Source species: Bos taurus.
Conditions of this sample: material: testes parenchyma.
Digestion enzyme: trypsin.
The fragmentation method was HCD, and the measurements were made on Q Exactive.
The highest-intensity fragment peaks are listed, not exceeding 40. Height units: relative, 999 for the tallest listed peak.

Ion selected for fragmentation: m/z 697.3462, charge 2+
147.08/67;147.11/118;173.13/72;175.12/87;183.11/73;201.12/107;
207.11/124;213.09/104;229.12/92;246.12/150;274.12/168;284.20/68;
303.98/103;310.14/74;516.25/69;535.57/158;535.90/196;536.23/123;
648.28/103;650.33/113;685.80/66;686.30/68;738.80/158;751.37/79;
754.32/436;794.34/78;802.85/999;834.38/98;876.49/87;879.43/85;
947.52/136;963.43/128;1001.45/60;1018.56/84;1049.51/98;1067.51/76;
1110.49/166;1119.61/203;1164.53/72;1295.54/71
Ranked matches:
#1 LGIFEDTEDVAGK | 0.90
Modified residues: none
Error: +0.4 ppm
Share of listed intensity explained: 11%
From protein: Calcium-transporting ATPase (ATP2A3, A0A3Q1MTP9)
Stretches of unproven order: L1-I3, D6-G12
Marked peaks: 147.11 (y1+) | 284.20 (b3+) | 834.38 (y8+) | 963.43 (y9+) | 1110.49 (y10+)